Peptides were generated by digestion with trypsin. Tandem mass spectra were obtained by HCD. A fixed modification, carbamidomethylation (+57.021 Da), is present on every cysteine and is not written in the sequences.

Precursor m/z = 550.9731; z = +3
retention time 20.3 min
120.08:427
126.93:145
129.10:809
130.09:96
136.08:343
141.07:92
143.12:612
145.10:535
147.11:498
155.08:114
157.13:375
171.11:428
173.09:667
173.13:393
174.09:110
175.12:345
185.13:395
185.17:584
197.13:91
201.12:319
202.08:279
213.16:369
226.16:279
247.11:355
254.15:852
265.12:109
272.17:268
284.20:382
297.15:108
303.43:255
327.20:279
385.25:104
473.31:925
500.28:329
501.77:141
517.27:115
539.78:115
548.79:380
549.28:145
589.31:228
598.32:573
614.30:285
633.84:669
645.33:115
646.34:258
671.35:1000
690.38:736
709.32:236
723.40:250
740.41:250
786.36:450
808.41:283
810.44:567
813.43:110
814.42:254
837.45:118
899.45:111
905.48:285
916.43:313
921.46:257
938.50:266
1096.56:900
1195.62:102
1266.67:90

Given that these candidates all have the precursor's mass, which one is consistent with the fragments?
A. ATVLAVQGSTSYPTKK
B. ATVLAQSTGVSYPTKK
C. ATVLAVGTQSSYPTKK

Best fit: C
Matched b and y ions per candidate: 12 for A, 10 for B and 14 for C.

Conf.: very high
Explained peaks: 129.10: y1-H2O | 130.09: y1-NH3 | 136.08: Y immonium | 143.12: internal AV-CO | 145.10: a2 | 147.11: y1 | 155.08: b2-H2O | 157.13: internal LA-CO | 171.11: internal AV | 173.09: b2 | 173.13: internal TV-CO | 185.13: internal LA | 185.17: internal VL-CO | 201.12: internal TV | 213.16: internal VL | 254.15: b3-H2O | 284.20: internal VLA | 327.20: internal PTK | 385.25: b4 | 473.31: y4 | 539.78: y10-H2O 2+ | 548.79: y10 2+ | 589.31: y11-H2O 2+ | 598.32: y11 2+ | 633.84: y12 2+ | 690.38: y13 2+ | 723.40: y6 | 810.44: y7 | 921.46: y8-NH3 | 938.50: y8 | 1096.56: y10 | 1195.62: y11 | 1266.67: y12